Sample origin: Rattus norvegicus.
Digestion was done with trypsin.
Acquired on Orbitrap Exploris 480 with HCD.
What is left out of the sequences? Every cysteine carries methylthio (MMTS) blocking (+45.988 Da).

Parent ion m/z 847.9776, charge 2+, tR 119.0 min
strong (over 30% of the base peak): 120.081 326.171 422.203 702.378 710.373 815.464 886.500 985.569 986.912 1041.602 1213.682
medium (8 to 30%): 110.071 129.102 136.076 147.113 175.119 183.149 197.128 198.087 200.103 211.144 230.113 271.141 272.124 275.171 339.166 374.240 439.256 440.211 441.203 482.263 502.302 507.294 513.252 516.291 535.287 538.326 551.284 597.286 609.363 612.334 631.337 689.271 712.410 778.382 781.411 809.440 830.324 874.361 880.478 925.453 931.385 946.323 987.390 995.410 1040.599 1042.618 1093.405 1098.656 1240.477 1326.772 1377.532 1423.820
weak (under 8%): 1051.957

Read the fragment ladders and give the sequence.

The precursor has m/z 847.9776 and charge 2+, which gives a neutral mass of 1693.941 Da.

y series, reading in from the C-terminus, initial value water plus a proton (19.018):
y1 147.113: +128.095 = K
y2 275.171: +128.058 = Q
y3 374.240: +99.069 = V
y4 502.302: +128.062 = Q
y5 631.337: +129.035 = E
y6 702.378: +71.041 = A
y7 815.464: +113.086 = L/I
y8 886.500: +71.036 = A
y9 985.569: +99.069 = V
y10 1098.656: +113.087 = L/I
y11 1213.682: +115.026 = D
y12 1326.772: +113.090 = L/I
y13 1423.820: +97.048 = P
Delta mass, final y ion to intact peptide (MH+): 271.13 = possibly D + R

b ladder from the N-terminus, baseline proton = 1.007:
b? 272.124: +271.117 = possibly D + R
b? 482.263: +210.139 = possibly L/I + P
b? 597.286: +115.023 = D
b? 710.373: +113.087 = L/I
b? 809.440: +99.067 = V
b? 880.478: +71.038 = A

Reading, N- to C-terminus: [271.117 Da]PLDLVALAEQVQK (unresolved stretches are given as masses). Each L may be isoleucine.

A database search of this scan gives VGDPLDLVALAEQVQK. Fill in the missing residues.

271.117: VGD, 271.117 by calculation
The peptide's calculated mass is 1693.925 Da.

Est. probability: 0.99
Marked peaks: 886.500 = y8, 985.569 = y9, 702.378 = y6, 1213.682 = y11, 326.171 = int DPL, 815.464 = y7, 710.373 = b7, 1098.656 = y10, 439.256 = int PLDL, 631.337 = y5, 538.326 = int PLDLV, 597.286 = b6, 809.440 = b8, 712.410 = y13++, 272.124 = b3, 183.149 = int PL-CO, 482.263 = b5, 147.113 = y1, 211.144 = int PL, 374.240 = y3, 1326.772 = y12, 502.302 = y4, 275.171 = y2, 880.478 = b9, 1423.820 = y13, 129.102 = a2, 609.363 = int PLDLVA